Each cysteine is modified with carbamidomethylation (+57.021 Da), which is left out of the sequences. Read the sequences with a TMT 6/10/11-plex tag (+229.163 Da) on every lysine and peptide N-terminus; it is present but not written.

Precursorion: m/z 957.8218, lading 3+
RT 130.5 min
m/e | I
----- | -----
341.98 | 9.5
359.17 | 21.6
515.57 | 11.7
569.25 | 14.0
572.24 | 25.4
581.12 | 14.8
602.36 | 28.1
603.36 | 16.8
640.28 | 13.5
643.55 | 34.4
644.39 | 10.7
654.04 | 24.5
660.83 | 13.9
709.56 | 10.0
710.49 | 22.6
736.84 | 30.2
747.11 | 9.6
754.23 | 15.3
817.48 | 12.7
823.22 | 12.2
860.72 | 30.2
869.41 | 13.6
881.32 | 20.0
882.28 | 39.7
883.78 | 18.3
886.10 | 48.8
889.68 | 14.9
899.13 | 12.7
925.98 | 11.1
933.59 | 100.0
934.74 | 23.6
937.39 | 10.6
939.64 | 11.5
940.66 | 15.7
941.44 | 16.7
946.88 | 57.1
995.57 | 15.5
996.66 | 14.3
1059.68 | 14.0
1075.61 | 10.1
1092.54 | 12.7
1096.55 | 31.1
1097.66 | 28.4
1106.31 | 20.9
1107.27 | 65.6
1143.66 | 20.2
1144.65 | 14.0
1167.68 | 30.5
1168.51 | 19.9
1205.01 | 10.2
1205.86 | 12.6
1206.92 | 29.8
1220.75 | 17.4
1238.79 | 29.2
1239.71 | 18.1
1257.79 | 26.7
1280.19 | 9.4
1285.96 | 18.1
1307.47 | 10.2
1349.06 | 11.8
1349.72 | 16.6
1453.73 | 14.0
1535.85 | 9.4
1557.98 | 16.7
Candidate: EPGSFGEPLYLDVAATIQNAHQQ(deam)R
Probability: 0.55
Close rivals: EPGSFGEPLYLDVAATIQNAHQ(deam)QR (prob. 0.45)
Localization is not certain.
Identified fragments (top candidate): {"b1": 359.17, "y4": 569.25, "y5": 640.28, "y6": 754.23, "b13^2": 817.48, "y7": 882.28, "b7": 933.59, "b7 isotope": 934.74, "y8": 995.57, "b18^2": 1059.68, "y9": 1096.55, "b9": 1143.66, "b9 isotope": 1144.65, "y10": 1167.68, "y10 isotope": 1168.51, "b21^2 or y11-H2O": 1220.75, "y11": 1238.79, "y11 isotope": 1239.71}

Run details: Source organism: Paratrimastix pyriformis. The digestion used trypsin. The spectra come from Orbitrap Fusion, and fragmentation was by CID. Low-resolution MS/MS; allow 0.5 m/z on fragment masses.